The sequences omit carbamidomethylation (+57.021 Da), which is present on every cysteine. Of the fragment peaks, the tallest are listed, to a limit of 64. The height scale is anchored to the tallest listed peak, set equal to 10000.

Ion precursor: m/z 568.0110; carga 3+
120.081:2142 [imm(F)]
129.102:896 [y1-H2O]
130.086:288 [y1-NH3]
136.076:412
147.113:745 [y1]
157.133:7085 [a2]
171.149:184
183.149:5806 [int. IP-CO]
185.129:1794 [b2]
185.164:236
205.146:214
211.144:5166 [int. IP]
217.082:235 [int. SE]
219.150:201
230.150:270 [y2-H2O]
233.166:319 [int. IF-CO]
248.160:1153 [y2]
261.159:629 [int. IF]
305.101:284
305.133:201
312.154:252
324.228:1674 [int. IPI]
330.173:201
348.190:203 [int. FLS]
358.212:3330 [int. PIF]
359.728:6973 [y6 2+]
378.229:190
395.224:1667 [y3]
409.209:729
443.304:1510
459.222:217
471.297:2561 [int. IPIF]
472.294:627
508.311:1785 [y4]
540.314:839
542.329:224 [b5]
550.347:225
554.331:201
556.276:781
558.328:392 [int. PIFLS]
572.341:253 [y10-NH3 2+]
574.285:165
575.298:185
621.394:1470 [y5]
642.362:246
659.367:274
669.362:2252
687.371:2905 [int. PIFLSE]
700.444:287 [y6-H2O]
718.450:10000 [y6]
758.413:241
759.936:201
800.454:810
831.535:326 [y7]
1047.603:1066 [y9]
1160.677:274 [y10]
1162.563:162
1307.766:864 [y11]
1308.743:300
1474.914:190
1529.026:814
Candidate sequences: {"AIPIFLSEIPLLFTK": 0.99}
Calculated mass: 1701.0117 Da; Backbone bonds with an ion: 11 of 14; Species: Psylliodes chrysocephalus; Cleavage: one end was not made by the enzyme

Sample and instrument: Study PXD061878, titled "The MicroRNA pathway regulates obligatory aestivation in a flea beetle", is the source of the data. The sample comes from Psylliodes chrysocephalus. Experimental condition: material: whole body, adult females (pool of 4). The proteins had been digested by trypsin. The spectra come from Q Exactive, and fragmentation was by HCD.